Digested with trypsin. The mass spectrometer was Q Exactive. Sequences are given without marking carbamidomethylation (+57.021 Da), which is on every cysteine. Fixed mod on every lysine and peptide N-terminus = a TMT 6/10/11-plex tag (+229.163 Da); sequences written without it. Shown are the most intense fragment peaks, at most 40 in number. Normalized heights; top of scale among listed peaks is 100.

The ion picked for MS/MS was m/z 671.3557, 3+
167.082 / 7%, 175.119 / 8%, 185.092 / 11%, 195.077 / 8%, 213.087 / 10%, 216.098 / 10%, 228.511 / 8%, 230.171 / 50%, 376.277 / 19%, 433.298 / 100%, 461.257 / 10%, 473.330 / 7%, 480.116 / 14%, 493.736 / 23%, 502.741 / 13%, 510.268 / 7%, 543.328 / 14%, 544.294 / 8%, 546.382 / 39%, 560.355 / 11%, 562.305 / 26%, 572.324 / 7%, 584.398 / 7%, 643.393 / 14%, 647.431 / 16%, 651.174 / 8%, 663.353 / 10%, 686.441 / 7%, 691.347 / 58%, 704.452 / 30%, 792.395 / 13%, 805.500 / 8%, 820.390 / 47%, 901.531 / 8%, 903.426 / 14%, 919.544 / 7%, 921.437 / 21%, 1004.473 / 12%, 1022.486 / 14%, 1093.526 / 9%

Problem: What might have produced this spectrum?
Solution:
1) SGSTEETTANTGTIGK, very high, 99%

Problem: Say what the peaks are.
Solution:
216.098	int. NT
230.171	tag ion
376.277	y1
433.298	y2
461.257	b3
544.294	b4-H2O
546.382	y3
562.305	b4
647.431	y4
663.353	a5
686.441	y5-H2O
691.347	b5
704.452	y5
792.395	a6
805.500	y6
820.390	b6
901.531	y7-H2O
903.426	b7-H2O
919.544	y7
921.437	b7
1004.473	b8-H2O
1022.486	b8
1093.526	b9

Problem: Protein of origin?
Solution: Transcription initiation factor TFIID subunit 14 (TAF14, P35189), residues 134 to 149.